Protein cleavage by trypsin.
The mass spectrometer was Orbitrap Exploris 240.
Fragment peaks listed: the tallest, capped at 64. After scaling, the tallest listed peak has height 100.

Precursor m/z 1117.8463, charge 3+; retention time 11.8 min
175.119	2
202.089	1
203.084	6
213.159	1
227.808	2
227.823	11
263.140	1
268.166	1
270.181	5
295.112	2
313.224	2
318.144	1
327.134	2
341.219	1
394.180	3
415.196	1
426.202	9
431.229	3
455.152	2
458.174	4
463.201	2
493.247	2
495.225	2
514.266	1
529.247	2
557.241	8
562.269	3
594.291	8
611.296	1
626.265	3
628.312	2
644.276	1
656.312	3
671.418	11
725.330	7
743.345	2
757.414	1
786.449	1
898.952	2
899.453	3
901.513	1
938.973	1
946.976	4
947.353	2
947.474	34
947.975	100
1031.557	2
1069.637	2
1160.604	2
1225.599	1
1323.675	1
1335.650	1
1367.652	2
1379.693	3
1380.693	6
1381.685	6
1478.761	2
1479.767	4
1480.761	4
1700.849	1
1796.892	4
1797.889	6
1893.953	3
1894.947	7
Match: NGEGNFGYNAATSQYGDM[Oxidation]LEM[Oxidation]GILDPAKVTR
Reliability: 0.60
Neutral mass: 3350.517 Da
Explained peaks:
mz,ion
175.119,y1
455.152,b5-NH3
671.418,y6
786.449,y7
1069.637,y10